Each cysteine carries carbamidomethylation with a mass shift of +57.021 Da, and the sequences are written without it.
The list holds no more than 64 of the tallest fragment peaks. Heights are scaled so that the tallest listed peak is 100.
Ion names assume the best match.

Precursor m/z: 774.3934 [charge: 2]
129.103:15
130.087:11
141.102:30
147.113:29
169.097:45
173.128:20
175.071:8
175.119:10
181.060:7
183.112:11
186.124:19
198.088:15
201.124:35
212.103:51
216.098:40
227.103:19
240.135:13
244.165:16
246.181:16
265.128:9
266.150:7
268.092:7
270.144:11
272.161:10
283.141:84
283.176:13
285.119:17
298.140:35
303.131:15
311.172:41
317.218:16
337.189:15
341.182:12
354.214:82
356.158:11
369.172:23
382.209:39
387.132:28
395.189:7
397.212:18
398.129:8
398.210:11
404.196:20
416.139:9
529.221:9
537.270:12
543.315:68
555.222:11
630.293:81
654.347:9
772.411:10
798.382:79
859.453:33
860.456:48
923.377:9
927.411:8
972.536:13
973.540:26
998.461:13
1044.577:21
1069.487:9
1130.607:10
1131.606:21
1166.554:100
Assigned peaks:
1166.554	y11
283.141	b3
354.214	a4
630.293	y5
798.382	y7
169.097	b2
311.172	internal PNV
382.209	b4
298.140	internal AEP
141.102	a2
147.113	y1
387.132	internal PEC
404.196	y3
244.165	y2
129.103	y1-H2O
998.461	y9
240.135	internal PAA
537.270	internal PAAEPA
130.087	y1-NH3
555.222	internal PAPEC
265.128	b3-H2O
266.150	internal PAP
Candidates: {"APNVPAAEPAPECPK": "high, 90%"}
Formula: C67H106N18O22S
Theoretical neutral mass: 1546.7450 Da
Precursor mass error: +17.6 ppm
Intensity explained: 52%
Bonds covered: 9 of 14
Source protein: Adenylate kinase 2, mitochondrial (AK2, A0ABI8AP21)
Location: 2-16
Species: Felis catus
Neutral mass: 1546.772 Da
Order not fixed by the main ion series: A1-P2, P5-A6, A7-E8, P9-A10, P11-E12
Probable second peptide in the scan: LSSQSAISTQPEAVK, charge 2, m/z 773.41; its peaks: b2 201.124, y2 246.181, y3 317.218, y5 543.315, y8 859.453, y9 972.536, y11 1130.607

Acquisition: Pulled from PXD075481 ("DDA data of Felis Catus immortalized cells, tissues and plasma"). The origin of the sample is Felis catus. Sample conditions: material: brain tissue; health: healthy. The proteins underwent trypsin digestion. Data were collected with HCD fragmentation on Q Exactive HF.